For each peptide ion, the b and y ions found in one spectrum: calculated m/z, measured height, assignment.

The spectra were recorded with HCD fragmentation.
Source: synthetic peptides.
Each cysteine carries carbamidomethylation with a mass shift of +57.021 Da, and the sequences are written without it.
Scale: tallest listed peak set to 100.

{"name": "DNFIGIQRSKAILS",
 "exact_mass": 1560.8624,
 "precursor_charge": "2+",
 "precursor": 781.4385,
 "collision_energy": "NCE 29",
 "peakList": [[106.0499, 1.0, "y1"], [219.1339, 13.0, "y2"], [230.0771, 98.0, "b2"], [332.2180, 1.0, "y3"], [377.1456, 100.0, "b3"], [403.2551, 2.0, "y4"], [490.2296, 14.0, "b4"], [531.3501, 1.0, "y5"], [536.8273, 6.0, "y10^2"], [547.2511, 10.0, "b5"], [580.3146, 5.0, "b10^2"], [593.3693, 8.0, "y11^2"], [615.8331, 56.0, "b11^2"], [618.3821, 2.0, "y6"], [660.3351, 4.0, "b6"], [666.9036, 7.0, "y12^2"], [672.3751, 37.0, "b12^2"], [723.9250, 10.0, "y13^2"], [728.9172, 12.0, "b13^2"], [774.4832, 5.0, "y7"], [902.5418, 10.0, "y8"], [944.4948, 4.0, "b8"], [1015.6259, 4.0, "y9"], [1031.5269, 4.0, "b9"], [1072.6473, 43.0, "y10"], [1159.6218, 8.0, "b10"], [1185.7313, 11.0, "y11"], [1230.6589, 6.0, "b11"], [1343.7430, 2.0, "b12"]]}

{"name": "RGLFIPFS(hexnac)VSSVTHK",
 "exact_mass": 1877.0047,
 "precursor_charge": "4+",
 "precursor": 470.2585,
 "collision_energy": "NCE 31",
 "peakList": [[147.1128, 1.0, "y1"], [284.1717, 7.0, "y2"], [327.2139, 10.0, "b3"], [385.2194, 8.0, "y3"], [474.2823, 100.0, "b4"], [571.3198, 5.0, "y5"], [587.3664, 41.0, "b5"], [658.3519, 19.0, "y6"], [757.4203, 8.0, "y7"]]}

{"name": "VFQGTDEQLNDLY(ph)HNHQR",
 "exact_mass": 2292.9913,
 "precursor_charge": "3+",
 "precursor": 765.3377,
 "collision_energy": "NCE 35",
 "peakList": [[175.1190, 82.0, "y1"], [247.1441, 49.0, "b2"], [303.1775, 24.0, "y2"], [346.1728, 18.0, "y5^2"], [440.2365, 43.0, "y3"], [554.2794, 76.0, "y4"], [638.7646, 49.0, "y9^2"], [691.3383, 100.0, "y5"], [695.3066, 27.0, "y10^2"], [823.8572, 19.0, "y12^2"], [881.3707, 22.0, "y13^2"], [934.3679, 69.0, "y6"], [960.4052, 53.0, "y15^2"], [1047.4520, 81.0, "y7"], [1162.4790, 51.0, "y8"], [1276.5219, 70.0, "y9"], [1389.6060, 18.0, "y10"]]}

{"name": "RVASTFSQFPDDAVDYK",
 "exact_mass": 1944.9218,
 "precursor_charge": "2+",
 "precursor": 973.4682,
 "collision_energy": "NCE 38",
 "peakList": [[147.1128, 65.0, "y1"], [256.1768, 3.0, "b2"], [310.1761, 100.0, "y2"], [327.2139, 4.0, "b3"], [414.2459, 7.0, "b4"], [425.2031, 33.0, "y3"], [515.2936, 16.0, "b5"], [524.2715, 6.0, "y4"], [595.3086, 7.0, "y5"], [662.3621, 21.0, "b6"], [749.3940, 17.0, "b7"], [877.4526, 66.0, "b8"], [922.4153, 6.0, "y8"], [1024.5210, 46.0, "b9"], [1236.6007, 29.0, "b11"], [1351.6277, 63.0, "b12"], [1422.6648, 12.0, "b13"], [1521.7333, 4.0, "b14"], [1619.7224, 5.0, "y14"], [1636.7601, 21.0, "b15"]]}